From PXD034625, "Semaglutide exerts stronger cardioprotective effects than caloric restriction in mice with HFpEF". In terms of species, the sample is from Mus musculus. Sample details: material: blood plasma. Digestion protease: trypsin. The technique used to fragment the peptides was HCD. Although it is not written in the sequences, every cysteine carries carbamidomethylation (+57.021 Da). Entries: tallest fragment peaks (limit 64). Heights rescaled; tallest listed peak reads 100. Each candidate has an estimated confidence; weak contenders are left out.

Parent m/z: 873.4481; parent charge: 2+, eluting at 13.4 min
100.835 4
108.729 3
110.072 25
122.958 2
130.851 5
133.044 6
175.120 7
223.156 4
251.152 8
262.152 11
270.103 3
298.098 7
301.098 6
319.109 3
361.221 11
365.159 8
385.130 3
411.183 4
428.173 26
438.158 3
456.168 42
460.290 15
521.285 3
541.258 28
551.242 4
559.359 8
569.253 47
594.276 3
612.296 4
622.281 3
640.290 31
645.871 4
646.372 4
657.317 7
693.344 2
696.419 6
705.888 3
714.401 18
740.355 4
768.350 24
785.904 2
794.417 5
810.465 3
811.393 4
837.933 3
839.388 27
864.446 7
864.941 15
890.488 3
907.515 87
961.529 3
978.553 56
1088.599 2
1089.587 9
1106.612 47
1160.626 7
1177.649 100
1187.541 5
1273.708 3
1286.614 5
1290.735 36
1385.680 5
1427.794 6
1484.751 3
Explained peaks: 110.072 = Imm-H | 133.044 = Imm-C(cam) | 175.120 = y(1) | 223.156 = internal HL-CO | 251.152 = internal HL | 262.152 = y(2) | 270.103 = internal CH-CO | 298.098 = internal CH | 301.098 = b(3)-H2O | 319.109 = b(3) | 361.221 = y(3) | 385.130 = internal SCH | 411.183 = internal CHL | 428.173 = a(4) | 438.158 = b(4)-H2O | 456.168 = b(4) | 460.290 = y(4) | 541.258 = a(5) | 551.242 = b(5)-H2O | 559.359 = y(5) | 569.253 = b(5) | 594.276 = b(11)++ | 612.296 = a(6) | 622.281 = b(6)-H2O | 640.290 = b(6) | 645.871 = y(12)++ | 646.372 = internal PNHVVV | 693.344 = b(13)++ | 696.419 = y(6) | 705.888 = y(13)-NH3++ | 714.401 = y(13)++ | 740.355 = a(7) | 768.350 = b(7) | 785.904 = y(14)-NH3++ | 794.417 = y(14)++ | 810.465 = y(7) | 811.393 = a(8) | 837.933 = y(15)++ | 839.388 = b(8) | 864.446 = parent-H2O++ | 864.941 = parent-NH3++ | 890.488 = y(8)-NH3 | 907.515 = y(8) | 961.529 = y(9)-NH3 | 978.553 = y(9) | 1088.599 = y(10)-H2O | 1089.587 = y(10)-NH3 | 1106.612 = y(10) | 1160.626 = y(11)-NH3 | 1177.649 = y(11) | 1187.541 = b(11) | 1273.708 = y(12)-NH3 | 1286.614 = b(12) | 1290.735 = y(12) | 1385.680 = b(13) | 1427.794 = y(13) | 1484.751 = b(14)
Interpretation: ASCHLAQAPNHVVVSR
Confidence: secure
Alternatives: none close
PTMs: only the fixed ones
Molecular formula: C73H120N26O22S
Theoretical neutral mass: 1744.8791 Da
Precursor mass error: +1.4 ppm
Backbone bonds with an ion: 15 of 15
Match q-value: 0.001
Measured neutral mass: 1744.882 Da